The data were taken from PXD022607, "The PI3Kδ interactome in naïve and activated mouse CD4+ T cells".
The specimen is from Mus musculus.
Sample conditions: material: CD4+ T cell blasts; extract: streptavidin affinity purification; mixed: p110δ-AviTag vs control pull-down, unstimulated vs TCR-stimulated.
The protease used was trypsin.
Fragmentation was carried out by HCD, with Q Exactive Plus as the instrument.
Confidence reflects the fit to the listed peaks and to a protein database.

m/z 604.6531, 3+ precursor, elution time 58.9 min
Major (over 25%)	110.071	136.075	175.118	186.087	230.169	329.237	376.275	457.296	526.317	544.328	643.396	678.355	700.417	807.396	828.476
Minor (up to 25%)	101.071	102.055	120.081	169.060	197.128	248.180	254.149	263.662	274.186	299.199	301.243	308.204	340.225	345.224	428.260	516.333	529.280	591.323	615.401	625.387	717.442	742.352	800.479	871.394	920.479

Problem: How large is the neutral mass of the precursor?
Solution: 1810.937 Da, from (m/z − 1.00728) × 3.

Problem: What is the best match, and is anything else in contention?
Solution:
1. [+229.1629]-VQSVGQIESYM[+15.9949]AVR 0.99

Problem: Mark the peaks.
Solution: 101.071 immonium Q; 102.055 immonium E; 136.075 immonium Y; 175.118 y1; 186.087 int GQ; 230.169 intact tag; 274.186 y2; 301.243 a1; 329.237 b1; 345.224 y3; 428.260 y4-64; 457.296 b2; 516.333 a3; 526.317 b3-18; 544.328 b3; 591.323 y5-64; 615.401 a4; 625.387 b4-18; 643.396 b4; 678.355 y6-64; 700.417 b5; 742.352 y6; 800.479 a6; 807.396 y7-64; 828.476 b6; 871.394 y7; 920.479 y8-64

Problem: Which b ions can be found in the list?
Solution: b1, b2, b3, b4, b5 and b6.

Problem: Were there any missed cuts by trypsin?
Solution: No missed cleavages.